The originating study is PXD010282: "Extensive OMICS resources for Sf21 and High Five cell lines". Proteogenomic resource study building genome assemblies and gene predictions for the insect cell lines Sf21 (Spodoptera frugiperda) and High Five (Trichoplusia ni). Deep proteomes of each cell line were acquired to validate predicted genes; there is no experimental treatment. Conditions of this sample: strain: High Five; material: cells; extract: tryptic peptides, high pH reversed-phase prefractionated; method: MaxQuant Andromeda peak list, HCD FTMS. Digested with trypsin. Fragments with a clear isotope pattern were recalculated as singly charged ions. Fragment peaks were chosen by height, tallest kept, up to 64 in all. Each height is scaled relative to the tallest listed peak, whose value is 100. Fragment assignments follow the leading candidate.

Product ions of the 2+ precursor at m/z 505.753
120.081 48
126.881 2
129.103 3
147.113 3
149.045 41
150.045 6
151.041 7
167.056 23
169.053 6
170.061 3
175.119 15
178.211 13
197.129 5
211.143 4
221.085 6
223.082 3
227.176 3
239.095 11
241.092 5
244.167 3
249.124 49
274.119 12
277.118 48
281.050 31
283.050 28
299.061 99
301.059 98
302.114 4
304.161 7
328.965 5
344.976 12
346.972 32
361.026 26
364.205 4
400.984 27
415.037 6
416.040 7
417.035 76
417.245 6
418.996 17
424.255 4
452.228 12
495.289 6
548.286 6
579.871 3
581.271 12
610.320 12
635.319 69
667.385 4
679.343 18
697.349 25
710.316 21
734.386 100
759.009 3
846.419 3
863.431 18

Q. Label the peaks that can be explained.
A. y1 +R 175.12, y2 +E 304.16, y3 +L 417.25, y4 +M 548.29, y5 +S 635.32, y6 +V 734.39, y7 +E 863.43, b2 +FE 277.12, a2 249.12, imm. F 120.08

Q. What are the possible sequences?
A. FEVSMLER
Chance of being right: 99%

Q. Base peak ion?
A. The peak at m/z 734.386 is assigned to y6, which represents the last 6 residues (VSMLER), charge 1+.

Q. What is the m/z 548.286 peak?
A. The peak at m/z 548.286 is y4: the last 4 residues (MLER), charge 1+.

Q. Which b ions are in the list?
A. b2.